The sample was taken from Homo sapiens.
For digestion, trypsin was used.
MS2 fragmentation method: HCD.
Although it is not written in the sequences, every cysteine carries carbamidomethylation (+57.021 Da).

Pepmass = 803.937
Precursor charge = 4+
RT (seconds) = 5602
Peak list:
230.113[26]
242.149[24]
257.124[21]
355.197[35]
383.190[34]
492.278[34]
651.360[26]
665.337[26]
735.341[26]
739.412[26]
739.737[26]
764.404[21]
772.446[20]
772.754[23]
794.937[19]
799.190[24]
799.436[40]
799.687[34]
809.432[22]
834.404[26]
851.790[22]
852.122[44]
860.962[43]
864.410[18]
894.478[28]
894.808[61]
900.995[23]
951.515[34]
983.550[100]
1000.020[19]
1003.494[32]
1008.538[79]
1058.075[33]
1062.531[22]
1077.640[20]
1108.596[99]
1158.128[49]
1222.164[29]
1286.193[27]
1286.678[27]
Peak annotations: [(230.113, "b_2"), (242.149, "internal-LQ"), (257.124, "internal-QQ"), (383.190, "b_4-NH3"), (651.360, "y_11++"), (799.190, "precursor-H2O++++"), (799.436, "precursor-NH3++++"), (799.687, "precursor-NH3++++ 13C"), (900.995, "y_15++"), (951.515, "y_16++"), (1000.020, "y_17-NH3++"), (1008.538, "y_17++"), (1058.075, "y_18++"), (1108.596, "y_19++"), (1158.128, "y_20++"), (1222.164, "y_21++"), (1286.193, "y_22++")]
Suggested sequence: QTAVLQQQVTVNTEELKGTEVQLTELRR with an M+1 precursor, probability 90%
Intensity explained: 46% | Protein: Keratin, type I cytoskeletal 20 (KRT20, P35900) | Protein positions: 264-291 | Species: Homo sapiens | Precursor neutral mass: 3211.719 Da (M+1 peak)